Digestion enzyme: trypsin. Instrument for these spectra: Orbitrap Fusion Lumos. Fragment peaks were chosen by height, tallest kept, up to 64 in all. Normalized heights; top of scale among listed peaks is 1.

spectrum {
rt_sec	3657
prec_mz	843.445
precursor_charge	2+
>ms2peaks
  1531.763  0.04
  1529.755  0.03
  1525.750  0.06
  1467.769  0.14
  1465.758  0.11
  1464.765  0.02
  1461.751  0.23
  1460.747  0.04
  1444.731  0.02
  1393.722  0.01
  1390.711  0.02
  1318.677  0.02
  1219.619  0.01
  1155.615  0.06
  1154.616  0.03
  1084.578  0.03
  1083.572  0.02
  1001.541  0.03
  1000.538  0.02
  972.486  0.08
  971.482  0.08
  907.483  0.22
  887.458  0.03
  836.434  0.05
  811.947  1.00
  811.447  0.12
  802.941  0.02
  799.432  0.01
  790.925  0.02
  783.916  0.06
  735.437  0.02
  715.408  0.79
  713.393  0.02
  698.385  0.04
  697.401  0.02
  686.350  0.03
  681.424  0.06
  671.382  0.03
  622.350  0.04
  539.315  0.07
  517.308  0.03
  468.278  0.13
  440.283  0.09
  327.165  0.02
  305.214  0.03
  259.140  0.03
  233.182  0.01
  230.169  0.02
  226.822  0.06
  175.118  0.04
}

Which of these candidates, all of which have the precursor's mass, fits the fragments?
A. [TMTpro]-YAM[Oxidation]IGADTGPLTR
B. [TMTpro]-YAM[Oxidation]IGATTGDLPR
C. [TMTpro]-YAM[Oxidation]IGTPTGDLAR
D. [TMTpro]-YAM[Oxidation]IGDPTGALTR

D, peptide [TMTpro]-YAM[Oxidation]IGDPTGALTR. Ion types: b and y; matched: 7 for A, 7 for B, 8 for C and 10 for D.

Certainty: confident, 99%
Fragment assignments: 175.118 = y1; 517.308 = y5; 715.408 = y7; 887.458 = y9; 1000.538 = y10; 468.278 = b1; 539.315 = b2; 686.350 = b3; 799.432 = b4; 971.482 = b6; 259.140 = y2-NH3; 697.401 = y7-H2O; 698.385 = y7-NH3; 1083.572 = y11-CH4SO; 1154.616 = y12-CH4SO; 622.350 = b3-CH4SO; 735.437 = b4-CH4SO; 907.483 = b6-CH4SO; 440.283 = a1; 811.447 = precursor-CH4SO²⁺; 327.165 = int(PTGA); 305.214 = tag ion; 972.486 = b6+i; 1001.541 = y10+i